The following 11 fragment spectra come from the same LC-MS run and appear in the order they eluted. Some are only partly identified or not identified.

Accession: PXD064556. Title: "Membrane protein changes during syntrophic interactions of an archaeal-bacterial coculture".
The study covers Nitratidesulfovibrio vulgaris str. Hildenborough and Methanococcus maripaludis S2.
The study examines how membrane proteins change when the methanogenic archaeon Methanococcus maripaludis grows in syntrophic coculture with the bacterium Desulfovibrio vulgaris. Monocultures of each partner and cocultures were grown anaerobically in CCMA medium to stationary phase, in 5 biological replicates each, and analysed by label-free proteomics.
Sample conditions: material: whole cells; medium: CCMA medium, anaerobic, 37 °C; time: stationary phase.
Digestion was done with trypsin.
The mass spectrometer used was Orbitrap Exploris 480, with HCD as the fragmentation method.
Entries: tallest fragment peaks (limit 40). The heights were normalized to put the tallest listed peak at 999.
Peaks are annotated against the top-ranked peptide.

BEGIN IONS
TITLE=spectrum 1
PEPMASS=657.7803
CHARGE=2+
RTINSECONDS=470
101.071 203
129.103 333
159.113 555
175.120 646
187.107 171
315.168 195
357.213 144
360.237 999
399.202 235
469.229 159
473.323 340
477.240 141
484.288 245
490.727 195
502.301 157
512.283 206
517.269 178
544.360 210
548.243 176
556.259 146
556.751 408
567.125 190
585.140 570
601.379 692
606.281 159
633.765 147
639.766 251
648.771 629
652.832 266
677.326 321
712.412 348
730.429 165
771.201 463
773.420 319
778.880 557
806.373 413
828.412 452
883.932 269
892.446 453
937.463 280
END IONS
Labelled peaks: none
Possible identities: not identified
Neutral mass: 1313.546 Da

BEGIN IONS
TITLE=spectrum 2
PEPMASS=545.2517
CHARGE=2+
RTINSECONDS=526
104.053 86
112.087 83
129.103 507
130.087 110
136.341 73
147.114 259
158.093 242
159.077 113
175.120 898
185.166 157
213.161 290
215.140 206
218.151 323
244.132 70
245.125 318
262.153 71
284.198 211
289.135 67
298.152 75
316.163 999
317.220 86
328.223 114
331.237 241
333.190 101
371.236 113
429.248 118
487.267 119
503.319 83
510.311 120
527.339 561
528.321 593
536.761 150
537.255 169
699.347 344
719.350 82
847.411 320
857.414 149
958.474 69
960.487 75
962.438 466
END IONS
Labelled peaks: 175.12 y1 +R, 487.27 y4 +SPQ, 699.35 y6 +PD, 857.41 y8 +GT, 958.47 y9 +T, 158.09 y1-NH3, 104.05 imm. M, 112.09 imm. R-NH3
Possible identities:
#1 MTGTPDSPQR (likely, 75%)
Neutral mass: 1088.489 Da

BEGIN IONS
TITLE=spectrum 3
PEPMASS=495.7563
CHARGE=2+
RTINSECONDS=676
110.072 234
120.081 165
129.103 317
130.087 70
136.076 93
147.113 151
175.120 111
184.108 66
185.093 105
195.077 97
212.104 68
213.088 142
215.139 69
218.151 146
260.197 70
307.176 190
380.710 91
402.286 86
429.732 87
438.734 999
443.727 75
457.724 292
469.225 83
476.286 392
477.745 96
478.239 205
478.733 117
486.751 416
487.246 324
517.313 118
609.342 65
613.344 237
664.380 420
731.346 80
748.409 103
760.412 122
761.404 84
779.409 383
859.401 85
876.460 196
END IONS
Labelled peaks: 147.11 y1 +K, 402.29 y3 +RV, 517.31 y4 +D, 664.38 y5 +F, 779.41 y6 +D, 876.46 y7 +P, 438.73 y7++, 212.10 b2 +NP, 129.10 y1-H2O, 130.09 y1-NH3, 761.40 y6-H2O, 429.73 y7-H2O++, 195.08 b2-NH3, 184.11 a2, 486.75 parent-H2O++, 487.25 parent-NH3++, 185.09 int(PD-CO), 213.09 int(PD), 120.08 imm. F
Possible identities:
#1 NPDFDRVK (very likely, 90%)
Formula: C43H67N13O14 | Calculated mass: 989.4930 Da | Mass error: +5.0 ppm | Explained intensity: 59% | Neutral mass: 989.498 Da

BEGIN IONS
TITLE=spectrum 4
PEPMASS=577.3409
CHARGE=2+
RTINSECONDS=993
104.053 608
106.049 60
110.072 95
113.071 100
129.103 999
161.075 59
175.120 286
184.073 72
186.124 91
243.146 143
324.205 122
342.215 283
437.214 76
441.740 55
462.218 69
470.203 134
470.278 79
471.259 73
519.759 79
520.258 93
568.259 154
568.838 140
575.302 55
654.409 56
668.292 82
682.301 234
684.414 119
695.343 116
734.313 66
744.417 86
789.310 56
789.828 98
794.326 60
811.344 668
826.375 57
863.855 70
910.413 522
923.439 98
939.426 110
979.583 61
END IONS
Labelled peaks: 175.12 y1 +R, 684.41 y6, 470.28 b4
Possible identities:
#1 RVVDALPVER (long shot, 25%)
Neutral mass: 1152.667 Da
Looks chimeric with: GGKVENMFDR (2+, m/z 576.78): 243.15 b3, 342.22 b4, 437.21 y3, 471.26 b5, 568.26 y4, 682.30 y5, 811.34 y6, 910.41 y7

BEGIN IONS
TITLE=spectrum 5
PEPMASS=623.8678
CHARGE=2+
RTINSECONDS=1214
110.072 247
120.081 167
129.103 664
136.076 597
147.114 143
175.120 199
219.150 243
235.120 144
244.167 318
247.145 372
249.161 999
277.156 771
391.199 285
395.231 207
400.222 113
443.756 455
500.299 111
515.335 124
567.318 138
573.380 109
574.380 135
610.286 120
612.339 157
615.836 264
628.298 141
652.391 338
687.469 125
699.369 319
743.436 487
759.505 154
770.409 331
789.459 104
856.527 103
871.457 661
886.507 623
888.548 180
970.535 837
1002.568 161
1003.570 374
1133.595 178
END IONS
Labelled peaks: none
Possible identities: none found
Neutral mass: 1245.721 Da

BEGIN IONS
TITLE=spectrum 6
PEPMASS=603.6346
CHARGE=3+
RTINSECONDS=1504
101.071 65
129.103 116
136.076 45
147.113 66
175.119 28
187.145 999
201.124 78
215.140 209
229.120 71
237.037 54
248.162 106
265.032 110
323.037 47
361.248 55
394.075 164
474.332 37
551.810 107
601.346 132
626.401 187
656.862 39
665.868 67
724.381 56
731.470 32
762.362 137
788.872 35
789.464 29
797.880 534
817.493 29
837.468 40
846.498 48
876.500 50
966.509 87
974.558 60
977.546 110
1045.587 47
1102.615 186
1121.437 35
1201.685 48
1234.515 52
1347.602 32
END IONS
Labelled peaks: 175.12 y1 +R, 626.40 y5, 789.46 y6 +Y, 101.07 imm. Q, 136.08 imm. Y
Possible identities:
#1 TM(ox)ENQLESAYLPQLR (toss-up, 50%)
Neutral mass: 1807.882 Da

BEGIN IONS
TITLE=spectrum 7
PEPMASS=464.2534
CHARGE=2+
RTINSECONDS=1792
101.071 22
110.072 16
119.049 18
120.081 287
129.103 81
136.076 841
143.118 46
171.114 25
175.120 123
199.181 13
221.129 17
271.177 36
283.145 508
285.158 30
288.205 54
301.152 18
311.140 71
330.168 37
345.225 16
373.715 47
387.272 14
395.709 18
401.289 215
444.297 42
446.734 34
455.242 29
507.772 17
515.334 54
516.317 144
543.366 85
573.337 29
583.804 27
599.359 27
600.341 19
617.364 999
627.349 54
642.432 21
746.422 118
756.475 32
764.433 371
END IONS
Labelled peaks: 175.12 y1 +R, 288.21 y2 +I, 401.29 y3 +L, 516.32 y4 +D, 617.36 y5 +T, 764.43 y6 +F, 311.14 b2 +YF, 271.18 y2-NH3, 599.36 y5-H2O, 600.34 y5-NH3, 746.42 y6-H2O, 373.72 y6-H2O++, 283.15 a2, 455.24 parent-H2O++, 330.17 int(TDL), 120.08 imm. F, 136.08 imm. Y
Possible identities:
#1 YFTDLIR (near certain, 98%)
Formula: C44H66N10O12 | Calculated mass: 926.4862 Da | Mass error: +6.5 ppm | Explained intensity: 84% | Organism: Nitratidesulfovibrio vulgaris | Neutral mass: 926.492 Da

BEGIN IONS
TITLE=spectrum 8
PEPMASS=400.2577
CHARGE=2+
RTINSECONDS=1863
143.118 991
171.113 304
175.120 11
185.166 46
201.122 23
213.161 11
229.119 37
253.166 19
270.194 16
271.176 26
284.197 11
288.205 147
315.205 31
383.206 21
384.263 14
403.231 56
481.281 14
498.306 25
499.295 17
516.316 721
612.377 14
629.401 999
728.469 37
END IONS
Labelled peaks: 288.21 y2 +RI, 516.32 y4 +DI, 629.40 y5 +I, 315.21 y5++, 728.47 y6 +V, 171.11 b2 +AV, 284.20 b3 +I, 270.19 y2-H2O, 271.18 y2-NH3, 384.26 y3-NH3, 498.31 y4-H2O, 499.30 y4-NH3, 612.38 y5-NH3, 143.12 a2, 185.17 int(VI-CO), 201.12 int(ID-CO), 213.16 int(VI), 229.12 int(ID)
Possible identities:
#1 AVIDIRI (likely, 70%)
Neutral mass: 798.501 Da

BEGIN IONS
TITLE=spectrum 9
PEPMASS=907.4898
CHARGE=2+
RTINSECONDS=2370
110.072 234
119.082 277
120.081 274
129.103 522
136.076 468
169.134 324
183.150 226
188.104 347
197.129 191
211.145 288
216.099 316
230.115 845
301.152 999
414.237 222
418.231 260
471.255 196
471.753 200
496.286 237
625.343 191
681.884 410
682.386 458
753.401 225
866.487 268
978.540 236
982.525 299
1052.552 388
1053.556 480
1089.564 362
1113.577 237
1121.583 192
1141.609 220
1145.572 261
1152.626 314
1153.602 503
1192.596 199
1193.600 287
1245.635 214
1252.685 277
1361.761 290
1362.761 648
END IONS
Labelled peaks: none
Possible identities: none found
Neutral mass: 1812.965 Da
Several fragments fit a peptide of similar m/z: NTPVDKGGIGPVGYPLVADIQHELAR (3+, m/z 906.16): 216.10 b2, 625.34 y5, 753.40 y6, 866.49 y7, 1052.55 y9, 1361.76 y12

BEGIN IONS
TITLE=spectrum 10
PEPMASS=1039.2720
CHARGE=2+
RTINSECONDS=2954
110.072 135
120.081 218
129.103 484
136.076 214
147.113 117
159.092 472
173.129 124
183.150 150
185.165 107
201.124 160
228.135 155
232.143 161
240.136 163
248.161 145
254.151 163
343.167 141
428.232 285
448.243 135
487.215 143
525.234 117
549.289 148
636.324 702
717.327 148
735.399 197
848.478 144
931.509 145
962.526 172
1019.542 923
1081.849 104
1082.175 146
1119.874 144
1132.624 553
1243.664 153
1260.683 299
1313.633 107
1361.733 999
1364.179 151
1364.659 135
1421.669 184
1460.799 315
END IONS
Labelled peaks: none
Possible identities: not identified
Neutral mass: 2076.529 Da

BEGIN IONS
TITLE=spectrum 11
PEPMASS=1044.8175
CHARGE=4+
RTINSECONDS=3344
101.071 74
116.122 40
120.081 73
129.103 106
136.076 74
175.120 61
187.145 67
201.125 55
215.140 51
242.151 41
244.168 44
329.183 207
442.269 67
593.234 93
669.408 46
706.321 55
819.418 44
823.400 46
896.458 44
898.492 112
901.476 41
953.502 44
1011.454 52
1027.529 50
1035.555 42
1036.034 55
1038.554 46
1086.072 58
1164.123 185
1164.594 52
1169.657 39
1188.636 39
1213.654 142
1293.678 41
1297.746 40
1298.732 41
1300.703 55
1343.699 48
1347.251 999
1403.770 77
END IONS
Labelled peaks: none
Possible identities: no peptide assigned
Neutral mass: 4175.241 Da